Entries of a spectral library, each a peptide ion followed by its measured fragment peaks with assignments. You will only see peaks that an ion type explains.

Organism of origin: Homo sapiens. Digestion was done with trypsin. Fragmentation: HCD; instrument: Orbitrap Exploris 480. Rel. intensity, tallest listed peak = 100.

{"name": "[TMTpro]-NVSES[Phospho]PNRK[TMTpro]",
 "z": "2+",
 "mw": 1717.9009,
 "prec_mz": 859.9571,
 "Mz": [305.21, 419.26, 451.32, 490.33, 518.33, 605.36, 734.40, 801.49, 803.42, 810.97, 818.52, 887.54, 1103.61],
 "y": [5, 8, 5, 3, 6, 3, 5, 5, 14, 100, 28, 4, 5],
 "annotation": ["tag ion", "b1", "y1", "a2", "b2", "b3", "b4", "y4-NH3", "b5-H3PO4", "parent-H3PO4^2", "y4", "y5-H3PO4", "y7-H3PO4"]}
P(correct): 0.99

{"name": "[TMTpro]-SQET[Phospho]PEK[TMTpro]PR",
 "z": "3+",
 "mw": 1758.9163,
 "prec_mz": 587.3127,
 "Mz": [112.09, 158.09, 175.12, 255.14, 272.17, 305.21, 465.79, 520.31, 547.79, 554.65, 554.99, 649.35, 732.38],
 "y": [33, 21, 90, 20, 100, 34, 75, 31, 43, 39, 77, 20, 58],
 "annotation": ["R-NH3 immonium", "y1-NH3", "y1", "y2-NH3", "y2", "tag ion", "y5^2", "b2", "y6-NH3^2", "parent-H3PO4^3", "parent-H3PO4^3 isotope", "b3", "b4-H3PO4"]}
P(correct): 0.99